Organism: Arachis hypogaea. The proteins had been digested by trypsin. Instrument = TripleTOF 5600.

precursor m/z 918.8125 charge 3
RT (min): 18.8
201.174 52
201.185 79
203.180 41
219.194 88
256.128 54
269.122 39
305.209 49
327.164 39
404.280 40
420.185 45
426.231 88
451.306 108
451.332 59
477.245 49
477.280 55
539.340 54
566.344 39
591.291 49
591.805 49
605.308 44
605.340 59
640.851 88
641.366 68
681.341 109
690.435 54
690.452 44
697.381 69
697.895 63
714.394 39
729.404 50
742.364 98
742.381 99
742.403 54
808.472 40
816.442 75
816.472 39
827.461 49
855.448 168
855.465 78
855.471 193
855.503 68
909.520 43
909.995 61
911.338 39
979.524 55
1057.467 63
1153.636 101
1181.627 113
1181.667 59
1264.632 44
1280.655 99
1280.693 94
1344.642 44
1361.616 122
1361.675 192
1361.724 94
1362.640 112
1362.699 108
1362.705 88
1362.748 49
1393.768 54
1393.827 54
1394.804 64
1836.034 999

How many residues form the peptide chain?
The peptide has 20 residues.

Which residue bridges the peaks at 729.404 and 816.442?
Measured gap 87.038 versus residue mass 87.032: a match to serine (S).

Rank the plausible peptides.
[iTRAQ8plex]-GDQHLPTGAVIPGNNYSYDK[iTRAQ8plex]
Confidence: 99%

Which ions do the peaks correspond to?
256.128 is PTG internal | 566.344 is y2 | 605.308 is b3 | 640.851 is b10(2+) | 681.341 is y9(2+) | 697.381 is b11(2+) | 729.404 is y3 | 742.381 is b4 | 816.442 is y4 | 855.465 is b5 | 1153.636 is a9 | 1181.627 is b9 | 1264.632 is y8 | 1280.693 is b10 | 1344.642 is y9-NH3 | 1361.675 is y9 | 1393.768 is b11

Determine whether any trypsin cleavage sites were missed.
Zero.

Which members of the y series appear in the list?
y2, y3, y4, y8 and y9.

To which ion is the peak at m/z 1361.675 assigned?
mz=1361.675; ion=y9; description=the last 9 residues (PGNNYSYDK), charge 1+

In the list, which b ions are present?
b3, b4, b5, b9, b10 and b11.